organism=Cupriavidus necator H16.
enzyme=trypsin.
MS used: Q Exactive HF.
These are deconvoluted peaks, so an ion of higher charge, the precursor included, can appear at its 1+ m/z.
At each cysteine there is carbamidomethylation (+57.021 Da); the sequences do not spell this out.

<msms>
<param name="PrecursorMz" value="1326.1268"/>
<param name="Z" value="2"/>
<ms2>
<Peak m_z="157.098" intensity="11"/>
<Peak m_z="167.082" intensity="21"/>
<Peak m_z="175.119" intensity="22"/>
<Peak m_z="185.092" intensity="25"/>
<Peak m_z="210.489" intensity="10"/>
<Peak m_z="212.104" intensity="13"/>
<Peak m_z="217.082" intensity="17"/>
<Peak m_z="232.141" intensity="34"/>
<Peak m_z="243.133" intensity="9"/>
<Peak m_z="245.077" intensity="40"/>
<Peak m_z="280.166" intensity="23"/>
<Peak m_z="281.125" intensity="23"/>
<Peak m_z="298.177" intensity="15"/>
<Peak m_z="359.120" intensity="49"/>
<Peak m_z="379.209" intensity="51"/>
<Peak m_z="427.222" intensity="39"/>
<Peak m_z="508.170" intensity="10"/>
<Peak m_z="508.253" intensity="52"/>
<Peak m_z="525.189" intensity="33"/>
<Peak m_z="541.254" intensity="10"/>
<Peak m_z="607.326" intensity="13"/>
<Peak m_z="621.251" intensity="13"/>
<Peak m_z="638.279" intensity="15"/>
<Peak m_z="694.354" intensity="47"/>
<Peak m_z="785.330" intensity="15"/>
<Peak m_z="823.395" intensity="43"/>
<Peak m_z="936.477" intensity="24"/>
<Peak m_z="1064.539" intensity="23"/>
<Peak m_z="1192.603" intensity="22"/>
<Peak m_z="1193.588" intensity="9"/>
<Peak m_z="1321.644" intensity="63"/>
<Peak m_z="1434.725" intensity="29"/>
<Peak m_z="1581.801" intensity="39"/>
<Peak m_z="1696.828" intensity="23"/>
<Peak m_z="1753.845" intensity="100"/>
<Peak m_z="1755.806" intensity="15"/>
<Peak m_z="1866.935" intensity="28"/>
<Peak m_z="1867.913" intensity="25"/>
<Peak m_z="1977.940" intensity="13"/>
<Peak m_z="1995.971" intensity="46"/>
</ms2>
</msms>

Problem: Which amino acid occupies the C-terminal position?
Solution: Arginine, i.e. R.

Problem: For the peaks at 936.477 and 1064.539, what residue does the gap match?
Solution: Measured gap 128.062 versus residue mass 128.059: a match to glutamine (Q).

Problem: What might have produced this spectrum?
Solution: {"DENPSIELGDFIEQQIESVEFGR": "99%"}

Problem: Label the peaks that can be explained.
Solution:
mz,ion
1753.845,y15
1321.644,y11
508.253,y4
379.209,y3
359.120,b3
694.354,y6
1995.971,y17
823.395,y7
245.077,b2
1581.801,y13
427.222,internal-PSIE
232.141,y2
525.189,b5-18
1434.725,y12
1866.935,y16
185.092,internal-PS
936.477,y8
280.166,internal-PSI-18
1696.828,y14
1064.539,y9
175.119,y1
1192.603,y10
167.082,internal-PS-18
217.082,a2
298.177,internal-PSI
638.279,b6-18
785.330,b7
212.104,internal-NP
607.326,y5
1977.940,y17-18
157.098,internal-PS-28
243.133,internal-IE

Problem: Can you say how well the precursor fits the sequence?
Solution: The deviation from the calculated m/z of 1326.1272 is -0.3 ppm.

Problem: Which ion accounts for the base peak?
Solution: It is y15 at m/z 1753.845: the last 15 residues (GDFIEQQIESVEFGR), charge 1+.

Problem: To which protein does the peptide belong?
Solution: Transcription termination/antitermination protein NusA (nusA, Q0K9B8), residues 85 to 107.

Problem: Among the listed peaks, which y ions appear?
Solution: y1, y2, y3, y4, y5, y6, y7, y8, y9, y10, y11, y12, y13, y14, y15, y16 and y17.